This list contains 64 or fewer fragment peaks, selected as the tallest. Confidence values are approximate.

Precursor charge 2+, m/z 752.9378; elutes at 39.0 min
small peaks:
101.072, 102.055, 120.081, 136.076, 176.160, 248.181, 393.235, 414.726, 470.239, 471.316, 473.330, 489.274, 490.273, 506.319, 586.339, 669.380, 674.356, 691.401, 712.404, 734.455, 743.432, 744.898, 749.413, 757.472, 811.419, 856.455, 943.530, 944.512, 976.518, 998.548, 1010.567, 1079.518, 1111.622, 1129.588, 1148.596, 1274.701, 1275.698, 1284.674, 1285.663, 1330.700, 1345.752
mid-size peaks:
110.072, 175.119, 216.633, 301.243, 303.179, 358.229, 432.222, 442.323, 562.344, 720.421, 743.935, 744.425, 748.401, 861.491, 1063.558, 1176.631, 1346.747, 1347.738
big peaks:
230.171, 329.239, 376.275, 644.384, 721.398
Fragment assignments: 102.055 [imm E]; 230.171 [cleaved tag]; 301.243 [a1]; 329.239 [b1]; 376.275 [y1]; 442.323 [b2]; 562.344 [y3]; 644.384 [b4]; 674.356 [y4-NH3]; 743.935 [parent-H2O(2+)]; 744.425 [parent-NH3(2+)]; 748.401 [y5]; 757.472 [b5]; 861.491 [y6]; 943.530 [b7]; 976.518 [y7]; 1063.558 [y8]; 1129.588 [b9]; 1176.631 [y9]
Proposed peptide: [TMT6plex]-VLSDLGEGEK[TMT6plex] [99%]
Calculated mass: 1503.8550 Da
Measured neutral mass: 1503.861 Da
Residues the ladder does not order: G6-E7, G8-E9

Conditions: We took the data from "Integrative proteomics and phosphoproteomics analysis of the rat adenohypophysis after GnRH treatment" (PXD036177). This one is from Rattus norvegicus. Recorded for this sample: material: adenohypophysis; multiplexed conditions: negative control and GnRH (gonadorelin) treated. The peptides come from proteins digested with trypsin. The peptide ions were fragmented by HCD; the mass spectrometer was Q Exactive HF.